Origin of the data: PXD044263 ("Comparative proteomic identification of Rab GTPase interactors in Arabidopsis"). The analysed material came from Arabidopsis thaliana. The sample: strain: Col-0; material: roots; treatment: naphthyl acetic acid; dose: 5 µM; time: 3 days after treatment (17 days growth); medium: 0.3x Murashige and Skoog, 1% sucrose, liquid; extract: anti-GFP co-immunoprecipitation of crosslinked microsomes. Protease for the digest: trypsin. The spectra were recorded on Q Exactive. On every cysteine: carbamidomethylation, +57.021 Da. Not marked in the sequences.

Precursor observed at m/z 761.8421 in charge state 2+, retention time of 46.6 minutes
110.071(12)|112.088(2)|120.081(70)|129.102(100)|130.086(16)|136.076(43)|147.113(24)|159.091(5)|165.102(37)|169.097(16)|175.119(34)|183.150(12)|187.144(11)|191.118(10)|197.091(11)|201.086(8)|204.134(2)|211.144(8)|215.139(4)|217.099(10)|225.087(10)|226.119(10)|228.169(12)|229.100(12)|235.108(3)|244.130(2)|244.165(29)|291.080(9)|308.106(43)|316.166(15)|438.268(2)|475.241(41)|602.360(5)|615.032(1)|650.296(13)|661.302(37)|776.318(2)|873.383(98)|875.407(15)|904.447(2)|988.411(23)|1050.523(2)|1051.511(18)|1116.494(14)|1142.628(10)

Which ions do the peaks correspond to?
873.383 → y7
120.081 → immonium F
308.106 → b2
475.241 → y3
661.302 → y5
175.119 → y1
988.411 → y8
650.296 → b5
228.169 → VK internal
159.091 → immonium W
244.130 → KD internal
112.088 → immonium R-NH3

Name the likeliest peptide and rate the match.
FCVKDPDADWNR, probability 99%

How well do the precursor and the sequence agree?
Since the calculated m/z is 761.8408, the error works out to +1.7 ppm.

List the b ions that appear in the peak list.
b2 and b5.

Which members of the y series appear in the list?
y1, y3, y5, y7 and y8.

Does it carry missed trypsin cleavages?
1 skipped, after K4.